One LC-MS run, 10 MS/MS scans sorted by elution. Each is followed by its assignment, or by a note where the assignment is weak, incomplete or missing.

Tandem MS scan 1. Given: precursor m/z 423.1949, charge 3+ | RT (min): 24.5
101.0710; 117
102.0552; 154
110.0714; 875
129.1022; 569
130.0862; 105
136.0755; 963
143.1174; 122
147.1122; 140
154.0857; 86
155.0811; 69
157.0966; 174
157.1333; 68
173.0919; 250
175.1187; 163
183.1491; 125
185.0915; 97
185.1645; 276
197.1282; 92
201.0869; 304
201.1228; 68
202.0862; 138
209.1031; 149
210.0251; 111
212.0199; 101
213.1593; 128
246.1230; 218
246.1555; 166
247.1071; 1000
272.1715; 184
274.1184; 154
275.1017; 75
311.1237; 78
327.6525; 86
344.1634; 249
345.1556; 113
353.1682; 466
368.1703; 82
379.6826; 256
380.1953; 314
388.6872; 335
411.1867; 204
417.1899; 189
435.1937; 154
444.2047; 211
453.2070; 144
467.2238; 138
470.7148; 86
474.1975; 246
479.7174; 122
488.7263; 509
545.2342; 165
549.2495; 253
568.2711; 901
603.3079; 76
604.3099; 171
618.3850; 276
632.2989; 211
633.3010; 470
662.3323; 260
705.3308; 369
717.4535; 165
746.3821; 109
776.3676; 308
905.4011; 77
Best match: QYAEAHTRYE
Confidence: very high
Not ruled out: none in contention
Precursor mass error: -0.0 ppm
Peak annotations:
- imm. Y, 136.0755
- y4, 568.2711
- imm. H, 110.0714
- y8++, 488.7263
- y5++, 353.1682
- y5, 705.3308
- y6++, 388.6872
- y6, 776.3676
- int. AE, 201.0869
- y6-H2O++, 379.6826
- int. AE-CO, 173.0919
- y5-H2O++, 344.1634
- b4-H2O, 474.1975
- y7-H2O++, 444.2047
- p-H2O+++, 417.1899
- b5-H2O, 545.2342
- b2-H2O, 274.1184
- imm. E, 102.0552
- int. AH, 209.1031
- y7++, 453.2070
- y3, 467.2238
- y8-H2O++, 479.7174
- a1, 101.0710
- b3-H2O, 345.1556
- b8-NH3++, 470.7148
- y2, 311.1237
- y7, 905.4011
- b2-NH3, 275.1017

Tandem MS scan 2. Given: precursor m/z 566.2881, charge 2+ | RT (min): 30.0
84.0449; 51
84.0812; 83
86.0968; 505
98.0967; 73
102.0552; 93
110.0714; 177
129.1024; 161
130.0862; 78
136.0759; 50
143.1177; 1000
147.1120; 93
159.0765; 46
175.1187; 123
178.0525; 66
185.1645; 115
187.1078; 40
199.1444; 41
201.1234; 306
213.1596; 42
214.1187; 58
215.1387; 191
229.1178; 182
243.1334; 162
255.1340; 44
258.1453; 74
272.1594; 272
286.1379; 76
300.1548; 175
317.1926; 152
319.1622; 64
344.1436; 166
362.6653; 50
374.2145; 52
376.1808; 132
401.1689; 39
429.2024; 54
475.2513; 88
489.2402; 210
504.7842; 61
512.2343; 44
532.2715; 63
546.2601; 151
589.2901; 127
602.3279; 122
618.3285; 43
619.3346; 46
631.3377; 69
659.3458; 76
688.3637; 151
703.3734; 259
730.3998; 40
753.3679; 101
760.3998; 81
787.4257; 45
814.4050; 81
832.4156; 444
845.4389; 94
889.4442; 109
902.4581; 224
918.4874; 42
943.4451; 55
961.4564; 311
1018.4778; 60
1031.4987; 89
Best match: (+57.02)-IEETLGDAAR
Confidence: moderate
Not ruled out: IE(+57.02)ETLGDAAR (very low)
Peak annotations, assuming the first:
- a1, 143.1177
- imm. L/I, 86.0968
- y8, 832.4156
- y9, 961.4564
- a2, 272.1594
- y7, 703.3734
- y5, 489.2402
- int. TL, 215.1387
- b2, 300.1548
- y3, 317.1926
- y1, 175.1187
- y6, 602.3279
- imm. E, 102.0552
- y8-H2O, 814.4050
- int. LGD, 286.1379
- y9-H2O, 943.4451
- imm. E-H2O, 84.0449
- b4-H2O, 512.2343

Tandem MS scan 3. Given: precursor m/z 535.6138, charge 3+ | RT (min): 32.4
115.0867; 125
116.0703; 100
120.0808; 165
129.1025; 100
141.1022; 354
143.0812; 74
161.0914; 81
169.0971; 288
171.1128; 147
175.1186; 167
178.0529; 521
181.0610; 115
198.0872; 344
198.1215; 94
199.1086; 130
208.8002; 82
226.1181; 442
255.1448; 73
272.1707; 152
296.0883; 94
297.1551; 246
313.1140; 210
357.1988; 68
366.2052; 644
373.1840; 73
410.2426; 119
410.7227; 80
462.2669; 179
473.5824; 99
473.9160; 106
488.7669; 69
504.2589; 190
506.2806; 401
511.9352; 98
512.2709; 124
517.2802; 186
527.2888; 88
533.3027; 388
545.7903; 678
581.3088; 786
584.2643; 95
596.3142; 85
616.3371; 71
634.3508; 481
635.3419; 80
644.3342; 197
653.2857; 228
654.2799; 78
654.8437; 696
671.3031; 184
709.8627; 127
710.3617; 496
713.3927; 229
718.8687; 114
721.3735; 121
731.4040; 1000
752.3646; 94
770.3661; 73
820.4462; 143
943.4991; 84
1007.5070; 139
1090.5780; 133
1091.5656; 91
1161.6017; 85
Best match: APQFAGGGVVH(+57.02)GPTPR
Confidence: moderate
Not ruled out: none in contention
Peak annotations:
- y12++, 581.3088
- y13++, 654.8437
- y11++, 545.7903
- y14-NH3++, 710.3617
- a2, 141.1022
- b2, 169.0971
- b3, 297.1551
- y10++, 517.2802
- y1, 175.1186
- imm. F, 120.0808
- y2, 272.1707
- y7, 820.4462
- y11, 1090.5780
- y14-H2O++, 709.8627
- y15+++ iso1, 512.2709
- y6, 721.3735
- y14++, 718.8687
- y15+++, 511.9352
- y5, 527.2888
- y12, 1161.6017
- y7++, 410.7227
- int. PQF, 373.1840
- y2-NH3, 255.1448
- y9++, 488.7669

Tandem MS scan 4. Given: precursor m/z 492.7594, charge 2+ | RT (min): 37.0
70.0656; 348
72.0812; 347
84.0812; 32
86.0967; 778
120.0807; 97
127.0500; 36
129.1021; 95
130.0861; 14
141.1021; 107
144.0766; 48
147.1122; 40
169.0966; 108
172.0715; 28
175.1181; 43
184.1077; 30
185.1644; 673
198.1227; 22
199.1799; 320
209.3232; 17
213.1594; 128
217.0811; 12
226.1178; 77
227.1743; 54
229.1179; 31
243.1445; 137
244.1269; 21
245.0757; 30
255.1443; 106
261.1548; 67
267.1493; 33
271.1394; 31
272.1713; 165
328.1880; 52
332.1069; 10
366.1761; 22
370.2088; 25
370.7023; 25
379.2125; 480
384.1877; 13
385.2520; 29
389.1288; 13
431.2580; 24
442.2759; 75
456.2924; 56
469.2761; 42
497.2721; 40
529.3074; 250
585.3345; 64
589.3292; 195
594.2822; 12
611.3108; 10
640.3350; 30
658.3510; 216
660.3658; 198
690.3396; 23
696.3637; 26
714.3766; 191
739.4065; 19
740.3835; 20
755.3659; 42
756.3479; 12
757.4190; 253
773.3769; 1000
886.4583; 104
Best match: (+57.02)-NVEEALPR
Confidence: moderate
Not ruled out: none in contention
Peak annotations:
- imm. L/I, 86.0967
- imm. P, 70.0656
- imm. V, 72.0812
- y6, 714.3766
- y2, 272.1713
- a2, 243.1445
- y2-NH3, 255.1443
- y5, 585.3345
- y4, 456.2924
- a1, 144.0766
- y1, 175.1181
- b2, 271.1394
- y3, 385.2520
- b1, 172.0715
- y6-H2O, 696.3637

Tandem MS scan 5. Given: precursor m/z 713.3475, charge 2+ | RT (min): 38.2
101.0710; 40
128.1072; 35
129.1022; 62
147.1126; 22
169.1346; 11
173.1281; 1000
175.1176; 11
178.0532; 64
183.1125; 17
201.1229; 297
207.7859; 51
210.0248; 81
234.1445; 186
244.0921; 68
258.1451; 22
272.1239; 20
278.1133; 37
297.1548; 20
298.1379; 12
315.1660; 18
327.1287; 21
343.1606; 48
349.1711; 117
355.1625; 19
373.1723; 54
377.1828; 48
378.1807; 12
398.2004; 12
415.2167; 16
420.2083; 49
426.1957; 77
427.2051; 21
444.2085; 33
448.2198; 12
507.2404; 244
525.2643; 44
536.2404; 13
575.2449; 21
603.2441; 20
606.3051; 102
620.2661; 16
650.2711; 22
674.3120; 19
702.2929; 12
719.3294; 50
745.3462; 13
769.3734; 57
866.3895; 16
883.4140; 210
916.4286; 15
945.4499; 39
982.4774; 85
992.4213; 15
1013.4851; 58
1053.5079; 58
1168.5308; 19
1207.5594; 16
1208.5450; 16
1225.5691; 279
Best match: TVGDAVNYVSAN(+0.98)SK
Confidence: very high
Not ruled out: none in contention
Precursor mass error: +1.5 ppm
Peak annotations:
- a2, 173.1281
- b2, 201.1229
- y12, 1225.5691
- y5, 507.2404
- y8, 883.4140
- y2, 234.1445
- y3, 349.1711
- y6, 606.3051
- y9, 982.4774
- b5-H2O, 426.1957
- int. GDA, 244.0921
- y1-H2O, 129.1022
- y7, 769.3734
- b4, 373.1723
- y4, 420.2083
- int. VGDA, 343.1606
- int. VNY, 377.1828
- b6-H2O, 525.2643
- int. NY, 278.1133
- b5, 444.2085
- b3, 258.1451
- y1, 147.1126
- int. VGD, 272.1239
- b4-H2O, 355.1625
- b2-H2O, 183.1125
- y12-H2O, 1207.5594
- y12-NH3, 1208.5450
- y8-NH3, 866.3895
- int. AVNY, 448.2198

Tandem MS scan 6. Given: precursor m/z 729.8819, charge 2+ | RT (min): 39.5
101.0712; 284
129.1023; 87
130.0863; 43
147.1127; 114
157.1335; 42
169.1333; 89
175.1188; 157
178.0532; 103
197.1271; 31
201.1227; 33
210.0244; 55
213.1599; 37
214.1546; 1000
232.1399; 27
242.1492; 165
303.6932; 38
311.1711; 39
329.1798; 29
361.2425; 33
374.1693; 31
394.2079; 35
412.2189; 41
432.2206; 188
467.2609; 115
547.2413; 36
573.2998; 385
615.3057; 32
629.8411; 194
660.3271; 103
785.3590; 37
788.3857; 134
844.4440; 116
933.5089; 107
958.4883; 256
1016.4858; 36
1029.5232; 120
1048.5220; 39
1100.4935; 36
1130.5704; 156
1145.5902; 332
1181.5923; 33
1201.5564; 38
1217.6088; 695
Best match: (+57.02)-AISTANIALDAADR
Confidence: moderate
Not ruled out: none in contention
Peak annotations:
- a2, 214.1546
- y12, 1217.6088
- a1, 101.0712
- y9, 958.4883
- y4, 432.2206
- b2, 242.1492
- y1, 175.1188
- y11, 1130.5704
- y10, 1029.5232
- y8, 844.4440
- y6, 660.3271
- b4-H2O, 412.2189
- b3-H2O, 311.1711
- y5, 547.2413
- int. IS, 201.1227
- b6, 615.3057
- b3, 329.1798

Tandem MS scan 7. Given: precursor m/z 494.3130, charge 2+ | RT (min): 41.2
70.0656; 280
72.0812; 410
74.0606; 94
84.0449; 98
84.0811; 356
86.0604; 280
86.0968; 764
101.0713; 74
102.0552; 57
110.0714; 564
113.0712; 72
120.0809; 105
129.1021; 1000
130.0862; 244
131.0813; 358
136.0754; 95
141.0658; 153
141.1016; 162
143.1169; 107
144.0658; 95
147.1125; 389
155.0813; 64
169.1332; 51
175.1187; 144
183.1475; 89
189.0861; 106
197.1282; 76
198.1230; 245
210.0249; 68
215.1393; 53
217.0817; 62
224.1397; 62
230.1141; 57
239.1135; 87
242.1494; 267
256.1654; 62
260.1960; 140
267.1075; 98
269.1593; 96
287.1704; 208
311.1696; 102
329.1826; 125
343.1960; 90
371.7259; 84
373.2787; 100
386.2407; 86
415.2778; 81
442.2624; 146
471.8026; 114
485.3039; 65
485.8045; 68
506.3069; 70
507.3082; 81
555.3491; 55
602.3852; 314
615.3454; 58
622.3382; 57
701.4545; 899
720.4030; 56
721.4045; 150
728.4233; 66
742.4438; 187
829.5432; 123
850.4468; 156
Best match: (+57.02)-TKVTQLLK
Confidence: high
Not ruled out: none in contention
Precursor mass error: -1.0 ppm
Peak annotations:
- y1-H2O, 129.1021
- y6, 701.4545
- imm. L/I, 86.0968
- imm. V, 72.0812
- y1, 147.1125
- a1, 131.0813
- imm. K-NH3, 84.0811
- y5, 602.3852
- int. QL, 242.1494
- y1-NH3, 130.0862
- b2, 287.1704
- int. VTQL, 442.2624
- y2, 260.1960
- int. VTQ, 329.1826
- y7, 829.5432
- int. VTQ-H2O, 311.1696
- y3, 373.2787
- imm. Q-NH3, 84.0449
- b2-H2O, 269.1593
- imm. T, 74.0606
- int. TQL, 343.1960
- b3, 386.2407
- y7++, 415.2778
- imm. Q, 101.0713
- p-NH3++, 485.8045
- b6, 728.4233
- p-H2O++, 485.3039
- b5, 615.3454
- int. TQ, 230.1141

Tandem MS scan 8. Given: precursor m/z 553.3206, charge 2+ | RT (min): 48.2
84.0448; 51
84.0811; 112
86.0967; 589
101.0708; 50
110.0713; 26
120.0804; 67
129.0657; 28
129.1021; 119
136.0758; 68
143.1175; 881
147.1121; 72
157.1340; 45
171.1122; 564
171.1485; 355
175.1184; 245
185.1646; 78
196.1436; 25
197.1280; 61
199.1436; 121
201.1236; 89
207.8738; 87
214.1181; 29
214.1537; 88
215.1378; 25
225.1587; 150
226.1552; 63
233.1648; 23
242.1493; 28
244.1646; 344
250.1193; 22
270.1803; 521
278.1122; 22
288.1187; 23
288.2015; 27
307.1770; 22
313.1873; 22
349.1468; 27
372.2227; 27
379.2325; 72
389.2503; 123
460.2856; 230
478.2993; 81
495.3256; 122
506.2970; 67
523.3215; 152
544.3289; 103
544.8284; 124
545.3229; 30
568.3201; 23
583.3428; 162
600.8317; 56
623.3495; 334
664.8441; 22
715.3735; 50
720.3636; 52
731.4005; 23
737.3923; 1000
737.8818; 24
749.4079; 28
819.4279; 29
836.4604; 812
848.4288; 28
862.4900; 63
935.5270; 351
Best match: GIVVNYATIR
Confidence: very high
Not ruled out: none in contention
Precursor mass error: -2.3 ppm
Peak annotations:
- y6, 737.3923
- a2, 143.1175
- y7, 836.4604
- imm. L/I, 86.0967
- b2, 171.1122
- b3, 270.1803
- int. VV-CO, 171.1485
- y8, 935.5270
- y5, 623.3495
- y1, 175.1184
- y4, 460.2856
- y3, 389.2503
- int. VV, 199.1436
- imm. Y, 136.0758
- int. TI-H2O, 197.1280
- y6-NH3, 720.3636
- int. VN, 214.1181
- y7-NH3, 819.4279
- y3-NH3, 372.2227
- y2, 288.2015
- int. NYA, 349.1468
- int. TI, 215.1378
- int. NY-CO, 250.1193
- int. VVN, 313.1873
- int. NY, 278.1122

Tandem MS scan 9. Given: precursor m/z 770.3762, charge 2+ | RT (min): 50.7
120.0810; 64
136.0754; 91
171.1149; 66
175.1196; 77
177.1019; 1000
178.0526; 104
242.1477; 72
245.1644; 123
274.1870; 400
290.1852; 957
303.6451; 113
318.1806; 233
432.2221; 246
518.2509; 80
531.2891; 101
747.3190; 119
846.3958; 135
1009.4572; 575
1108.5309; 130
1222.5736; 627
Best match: (+57.02)-FINVYVNDEDVR
Confidence: low
Not ruled out: none in contention
Peak annotations:
- a1, 177.1019
- a2, 290.1852
- y10, 1222.5736
- y8, 1009.4572
- y2, 274.1870
- b3, 432.2221
- b2, 318.1806
- y7, 846.3958
- y9, 1108.5309
- y6, 747.3190
- b4, 531.2891
- imm. Y, 136.0754
- y4, 518.2509
- y1, 175.1196
- imm. F, 120.0810

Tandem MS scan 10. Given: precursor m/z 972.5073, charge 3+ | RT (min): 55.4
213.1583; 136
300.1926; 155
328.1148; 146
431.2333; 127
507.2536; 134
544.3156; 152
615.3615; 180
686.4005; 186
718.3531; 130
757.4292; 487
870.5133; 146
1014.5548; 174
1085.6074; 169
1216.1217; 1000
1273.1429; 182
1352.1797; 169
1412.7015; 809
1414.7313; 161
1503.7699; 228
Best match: unknown

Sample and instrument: This one is from Amycolatopsis mediterranei S699. Conditions of this sample: material: cells. Proteolysis: trypsin. MS used: Q Exactive.